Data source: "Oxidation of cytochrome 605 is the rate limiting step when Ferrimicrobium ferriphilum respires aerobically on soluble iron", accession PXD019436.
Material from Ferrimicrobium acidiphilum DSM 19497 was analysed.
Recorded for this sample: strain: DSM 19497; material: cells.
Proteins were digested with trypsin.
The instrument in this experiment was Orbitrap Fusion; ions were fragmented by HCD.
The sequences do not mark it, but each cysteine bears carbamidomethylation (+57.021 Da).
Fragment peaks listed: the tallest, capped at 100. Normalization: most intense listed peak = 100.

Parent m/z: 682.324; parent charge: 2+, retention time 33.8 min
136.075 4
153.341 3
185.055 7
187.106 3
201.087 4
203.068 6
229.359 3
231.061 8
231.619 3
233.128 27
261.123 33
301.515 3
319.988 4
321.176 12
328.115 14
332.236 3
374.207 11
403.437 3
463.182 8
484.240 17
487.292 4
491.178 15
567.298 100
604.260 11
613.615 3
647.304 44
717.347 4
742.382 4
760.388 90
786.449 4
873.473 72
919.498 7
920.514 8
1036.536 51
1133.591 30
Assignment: DDPYILYYSSK
P(correct): 0.99
Modified residues: none
Calculated monoisotopic mass: 1362.6343 Da
Share of listed intensity explained: 91%
Bonds covered: 7 of 10
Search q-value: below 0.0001
Protein: Chaperonin GroEL (groL2, A0A0D8FWT3)
Taxon: Ferrimicrobium acidiphilum
Precursor neutral mass: 1362.633 Da
Residues whose order the peaks leave open: S9-K11
Peak assignments: 321.176 -> y3 +SSK, 484.240 -> y4 +Y, 647.304 -> y5 +Y, 760.388 -> y6 +L, 873.473 -> y7 +I, 1036.536 -> y8 +Y, 1133.591 -> y9 +P, 567.298 -> y9(2+), 231.061 -> b2 +DD, 328.115 -> b3 +P, 491.178 -> b4 +Y, 604.260 -> b5 +I, 717.347 -> b6 +L, 742.382 -> y6-18, 203.068 -> a2, 463.182 -> a4, 233.128 -> internal PY-28, 261.123 -> internal PY, 374.207 -> internal PYI, 487.292 -> internal PYIL, 136.075 -> Y immonium